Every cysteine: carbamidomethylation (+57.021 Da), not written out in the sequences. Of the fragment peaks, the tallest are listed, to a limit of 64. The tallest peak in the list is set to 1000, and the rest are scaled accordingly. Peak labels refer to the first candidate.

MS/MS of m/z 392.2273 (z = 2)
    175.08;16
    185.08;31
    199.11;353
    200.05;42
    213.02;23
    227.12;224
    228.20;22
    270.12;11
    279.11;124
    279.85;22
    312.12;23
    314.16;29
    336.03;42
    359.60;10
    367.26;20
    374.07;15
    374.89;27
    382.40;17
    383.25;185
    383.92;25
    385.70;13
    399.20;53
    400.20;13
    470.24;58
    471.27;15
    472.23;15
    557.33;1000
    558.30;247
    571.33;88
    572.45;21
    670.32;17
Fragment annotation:
* 175.08 = y1+
* 312.12 = y2+
* 399.20 = y3+
* 470.24 = y4+
* 557.33 = y5+
* 279.11 = y5++
* 227.12 = b2+
* 314.16 = b3+
* 199.11 = a2+
* 383.25 = prec-H2O++
* 400.20 = y3+ iso1
* 471.27 = y4+ iso1
* 558.30 = y5+ iso1
Interpretation: LISASHR
Est. probability: 99%
PTMs: none
Calculated monoisotopic mass: 782.4399 Da
Error: +0.2 ppm
Explained intensity: 83%
Cleavages seen: 5 of 6
From protein: Dihydrolipoyl dehydrogenase (HNR31_000918, A0A7W0BXL3)
Species: Thermaerobacillus caldiproteolyticus
Order not fixed by the main ion series: none

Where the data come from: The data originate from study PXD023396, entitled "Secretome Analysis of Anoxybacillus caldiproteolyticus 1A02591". Material from Thermaerobacillus caldiproteolyticus was analysed. Experimental condition: strain: 1A02591; material: culture supernatant (secretome); medium: casein medium (0.3% casein, 0.2% yeast extract, artificial seawater, pH 7.5); time: 12 h growth at 55°C; extract: TCA/acetone precipitated proteins, trypsin digest; genome: JAEILW000000000. Proteolysis was carried out with trypsin. Instrument: LTQ Orbitrap Elite; fragmentation: CID. Fragment m/z values are accurate only to about 0.5.